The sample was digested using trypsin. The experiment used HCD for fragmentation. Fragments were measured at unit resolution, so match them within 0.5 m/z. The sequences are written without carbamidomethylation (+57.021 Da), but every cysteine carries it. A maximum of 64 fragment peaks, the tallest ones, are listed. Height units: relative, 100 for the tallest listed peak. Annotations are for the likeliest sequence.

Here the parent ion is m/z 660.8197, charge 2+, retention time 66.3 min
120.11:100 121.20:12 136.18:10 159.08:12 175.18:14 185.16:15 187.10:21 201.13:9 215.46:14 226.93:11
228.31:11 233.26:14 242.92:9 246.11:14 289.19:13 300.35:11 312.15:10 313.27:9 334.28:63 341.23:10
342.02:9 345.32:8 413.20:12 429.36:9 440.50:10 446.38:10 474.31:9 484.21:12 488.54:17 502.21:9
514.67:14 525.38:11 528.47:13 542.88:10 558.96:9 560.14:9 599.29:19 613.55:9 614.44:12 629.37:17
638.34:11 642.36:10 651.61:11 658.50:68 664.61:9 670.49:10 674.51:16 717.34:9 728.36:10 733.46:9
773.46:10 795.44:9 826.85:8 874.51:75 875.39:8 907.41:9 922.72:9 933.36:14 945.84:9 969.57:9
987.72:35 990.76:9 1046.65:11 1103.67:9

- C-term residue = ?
  Lysine (K)

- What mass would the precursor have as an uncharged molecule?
  The value is 1319.625 Da, the product of (m/z − 1.00728) and 2.

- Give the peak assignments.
  246.11 y2, 446.38 y4, 658.50 y6, 773.46 y7, 874.51 y8, 987.72 y9, 187.10 b2, 334.28 b3, 228.31 y2-18, 300.35 y3-17, 969.57 y9-18, 159.08 a2, 429.36 b4-18 or y4-17, 120.11 immonium F

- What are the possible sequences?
  DAFLTDPDEAVK
Estimated probability: 0.99

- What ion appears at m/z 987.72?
  The ion at m/z 987.72 is y9, corresponding to the last 9 residues (LTDPDEAVK), charge 1+.

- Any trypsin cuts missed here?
  Zero.

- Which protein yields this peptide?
  Fructose-bisphosphate aldolase (DR_1589, Q9RU07), residues 149 to 160.

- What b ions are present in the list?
  b2 and b3.